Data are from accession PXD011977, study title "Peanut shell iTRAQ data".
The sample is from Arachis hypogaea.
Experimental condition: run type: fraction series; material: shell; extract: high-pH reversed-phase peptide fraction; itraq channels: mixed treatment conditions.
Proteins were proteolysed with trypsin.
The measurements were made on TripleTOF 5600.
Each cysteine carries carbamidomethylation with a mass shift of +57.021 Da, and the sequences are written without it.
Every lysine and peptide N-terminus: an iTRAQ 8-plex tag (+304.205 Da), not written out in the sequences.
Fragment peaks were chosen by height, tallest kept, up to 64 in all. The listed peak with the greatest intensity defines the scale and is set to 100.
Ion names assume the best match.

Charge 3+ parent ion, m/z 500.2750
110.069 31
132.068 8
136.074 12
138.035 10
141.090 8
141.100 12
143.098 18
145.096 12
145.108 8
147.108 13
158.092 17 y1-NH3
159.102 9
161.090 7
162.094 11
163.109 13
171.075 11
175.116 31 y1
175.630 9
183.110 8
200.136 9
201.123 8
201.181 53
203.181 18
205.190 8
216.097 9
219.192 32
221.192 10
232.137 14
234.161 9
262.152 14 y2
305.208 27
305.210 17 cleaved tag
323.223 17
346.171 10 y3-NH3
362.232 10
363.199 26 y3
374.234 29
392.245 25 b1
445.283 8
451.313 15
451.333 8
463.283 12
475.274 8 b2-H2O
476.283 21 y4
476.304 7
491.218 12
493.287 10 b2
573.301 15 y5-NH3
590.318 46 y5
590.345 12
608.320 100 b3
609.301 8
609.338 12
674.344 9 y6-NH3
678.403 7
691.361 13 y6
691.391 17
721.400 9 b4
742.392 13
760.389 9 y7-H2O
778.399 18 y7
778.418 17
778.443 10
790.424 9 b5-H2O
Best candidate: STDLSTNLTSR (confident, 99%)
Theoretical neutral mass: 1497.7942 Da
Error: +6.0 ppm
Explained intensity: 40%
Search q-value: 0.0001
Protein match: Thioredoxin domain-containing protein (Ahy_A03g011579, A0A445DR51)
Observed mass: 1497.803 Da